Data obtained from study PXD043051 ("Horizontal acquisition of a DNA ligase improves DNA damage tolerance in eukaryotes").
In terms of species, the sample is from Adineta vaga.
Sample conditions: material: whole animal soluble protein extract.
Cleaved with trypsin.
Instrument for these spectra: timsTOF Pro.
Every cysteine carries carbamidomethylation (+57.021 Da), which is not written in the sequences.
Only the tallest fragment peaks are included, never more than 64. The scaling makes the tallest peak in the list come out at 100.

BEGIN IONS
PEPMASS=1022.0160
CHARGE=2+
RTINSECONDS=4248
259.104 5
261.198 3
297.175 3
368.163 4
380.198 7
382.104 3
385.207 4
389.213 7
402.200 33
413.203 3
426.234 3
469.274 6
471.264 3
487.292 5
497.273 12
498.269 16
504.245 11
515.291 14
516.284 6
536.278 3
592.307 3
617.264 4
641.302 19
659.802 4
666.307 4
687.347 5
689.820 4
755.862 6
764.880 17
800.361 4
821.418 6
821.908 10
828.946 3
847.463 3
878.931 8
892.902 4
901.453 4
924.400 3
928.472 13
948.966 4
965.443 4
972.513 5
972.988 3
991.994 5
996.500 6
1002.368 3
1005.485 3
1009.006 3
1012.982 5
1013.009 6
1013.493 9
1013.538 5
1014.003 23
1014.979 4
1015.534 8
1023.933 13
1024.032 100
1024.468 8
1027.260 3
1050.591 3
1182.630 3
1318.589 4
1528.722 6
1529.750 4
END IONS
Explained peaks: y3 (389.213) | b4 (402.200) | internal PISD (413.203) | a5 (487.292) | b5-H2O (497.273) | y4 (504.245) | b5 (515.291) | y5 (641.302) | y11²⁺ (659.802) | y13-H2O²⁺ (755.862) | y13²⁺ (764.880) | y14²⁺ (821.418) | y7 (901.453) | p-H2O²⁺ (1013.009) | p-NH3²⁺ (1013.493) | y11 (1318.589) | y13 (1528.722)
Interpretation: STVNLPISDTNFLHDVDR
Reliability: fairly confident
Mods: none; Formula: C88H139N25O31; Monoisotopic mass: 2042.0069 Da; Intensity explained: 32%; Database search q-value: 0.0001; Precursor neutral mass: 2042.017 Da; Residues whose order the peaks leave open: S1-N4, P6-I7, S8-N11, F12-L13, V16-R18